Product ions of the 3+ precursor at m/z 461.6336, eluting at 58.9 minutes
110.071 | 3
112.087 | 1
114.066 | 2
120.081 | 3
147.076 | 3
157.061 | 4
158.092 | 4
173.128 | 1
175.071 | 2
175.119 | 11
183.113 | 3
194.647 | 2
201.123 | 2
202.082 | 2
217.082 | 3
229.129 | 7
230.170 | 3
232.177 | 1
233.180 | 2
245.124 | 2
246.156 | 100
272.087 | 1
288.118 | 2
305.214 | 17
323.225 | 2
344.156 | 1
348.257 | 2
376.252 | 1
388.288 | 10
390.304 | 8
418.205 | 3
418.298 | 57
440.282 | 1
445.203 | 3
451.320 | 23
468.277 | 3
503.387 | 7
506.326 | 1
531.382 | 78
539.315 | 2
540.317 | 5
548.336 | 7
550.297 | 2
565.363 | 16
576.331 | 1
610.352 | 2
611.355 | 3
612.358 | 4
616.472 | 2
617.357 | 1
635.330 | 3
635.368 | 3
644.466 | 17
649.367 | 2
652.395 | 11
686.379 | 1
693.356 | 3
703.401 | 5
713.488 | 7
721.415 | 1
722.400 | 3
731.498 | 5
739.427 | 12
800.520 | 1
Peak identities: internal SS-28 (147.076), internal SS-18 (157.061), internal IS-28 (173.128), internal SS (175.071), internal IS-18 (183.113), internal IS (201.123), internal SN (202.082), cleaved tag (305.214), a1 (390.304), b1 (418.298), y1 (451.320), a2 (503.387), b2 (531.382), y2-17 (548.336), y2 (565.363), a3 (616.472), y3-17 (635.368), b3 (644.466), y3 (652.395), b4-18 (713.488), y4-18 (721.415), y4-17 (722.400), b4 (731.498), y4 (739.427), b5-18 (800.520)
Call: (+304.21)-LIISSNK(+304.21)
Match probability: 0.90
Lower-ranked matches: (+304.21)-LILSSNK(+304.21) (0.10)
Modified residues: a TMTpro tag on the N-terminus and a TMTpro tag on K7 | Chemical formula: C50[13C]14H113N11[15N]4O17 | Calculated mass: 1381.8790 Da | Mass error: -0.0 ppm | Bonds covered: 6 of 6 | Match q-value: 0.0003 | Precursor neutral mass: 1381.879 Da

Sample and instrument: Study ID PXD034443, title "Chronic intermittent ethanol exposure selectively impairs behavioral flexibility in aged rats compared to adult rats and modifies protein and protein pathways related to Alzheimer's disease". The sample derives from Rattus norvegicus. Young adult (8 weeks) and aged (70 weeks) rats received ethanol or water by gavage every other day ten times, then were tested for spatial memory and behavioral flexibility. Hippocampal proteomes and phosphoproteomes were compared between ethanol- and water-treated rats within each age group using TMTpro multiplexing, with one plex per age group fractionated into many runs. Recorded for this sample: material: hippocampus; time: aged (70 weeks old at start); tmt mix: ethanol gavage and water gavage rats; fraction: 21. The peptides come from proteins digested with trypsin. Note that the instrument was Q Exactive HF.